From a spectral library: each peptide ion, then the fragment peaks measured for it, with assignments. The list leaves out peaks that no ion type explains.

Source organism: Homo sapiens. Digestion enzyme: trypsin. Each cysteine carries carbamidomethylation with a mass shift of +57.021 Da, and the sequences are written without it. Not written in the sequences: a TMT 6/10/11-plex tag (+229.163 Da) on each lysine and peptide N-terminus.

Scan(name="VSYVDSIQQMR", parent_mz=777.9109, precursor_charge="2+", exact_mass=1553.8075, peaks=[(158.092, 9, "y1-NH3"), (175.119, 35, "y1"), (230.170, 100, "whole tag"), (257.123, 9, "int(QQ)"), (289.133, 8, "y2-NH3"), (301.244, 38, "a1"), (329.238, 30, "b1"), (416.271, 9, "b2"), (579.336, 7, "b3"), (762.395, 76, "y6"), (793.430, 43, "b5"), (877.423, 10, "y7"), (880.460, 35, "b6"), (1226.571, 33, "y10")])
Match confidence: confident

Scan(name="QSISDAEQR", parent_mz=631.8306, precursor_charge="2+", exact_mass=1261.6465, peaks=[(101.071, 11, "Imm-Q"), (102.055, 5, "Imm-E"), (112.087, 7, "Imm-R-NH3"), (158.093, 21, "y1-NH3"), (175.119, 88, "y1"), (201.086, 8, "int(AE)"), (230.170, 80, "whole tag"), (286.151, 35, "y2-NH3"), (303.178, 100, "y2"), (330.235, 29, "a1"), (358.228, 36, "b1"), (417.267, 7, "a2"), (445.262, 37, "b2"), (503.258, 99, "y4"), (530.351, 11, "a3"), (558.349, 18, "b3"), (645.376, 8, "b4"), (705.314, 10, "y6"), (760.406, 92, "b5"), (831.443, 38, "b6"), (905.429, 24, "y8"), (932.486, 8, "a7"), (960.477, 25, "b7")])
Match confidence: confident

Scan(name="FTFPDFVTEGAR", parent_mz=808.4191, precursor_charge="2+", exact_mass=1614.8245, peaks=[(112.088, 10, "Imm-R-NH3"), (120.081, 32, "Imm-F"), (175.119, 33, "y1"), (230.170, 100, "whole tag"), (303.178, 47, "y3"), (349.245, 14, "a1"), (360.156, 9, "int(FPD)"), (377.237, 36, "b1"), (450.290, 10, "a2"), (459.224, 10, "int(PDFV)"), (478.285, 42, "b2"), (625.356, 17, "b3"), (779.409, 57, "y7"), (837.428, 54, "b5"), (991.495, 18, "y9")])
Match confidence: confident

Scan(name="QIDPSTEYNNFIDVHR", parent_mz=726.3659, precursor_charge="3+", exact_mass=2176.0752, peaks=[(102.055, 15, "Imm-E"), (110.072, 18, "Imm-H"), (120.081, 11, "Imm-F"), (136.076, 60, "Imm-Y"), (158.092, 3, "y1-NH3"), (175.119, 29, "y1"), (230.170, 32, "whole tag"), (250.119, 13, "int(YN-CO)"), (278.114, 9, "int(YN)"), (295.152, 9, "y2-NH3"), (312.178, 12, "y2"), (330.235, 3, "a1"), (358.229, 37, "b1"), (394.219, 3, "y3-NH3"), (411.246, 37, "y3"), (443.317, 8, "a2"), (471.313, 21, "b2"), (526.272, 22, "y4"), (586.340, 100, "b3"), (639.354, 20, "y5"), (752.415, 13, "b5-H2O"), (770.423, 9, "b5"), (786.427, 11, "y6"), (853.456, 11, "b6-H2O"), (883.445, 3, "y7-NH3"), (900.472, 10, "y7"), (997.494, 4, "y8-NH3"), (1000.515, 13, "b7"), (1014.512, 4, "y8")])
Match confidence: confident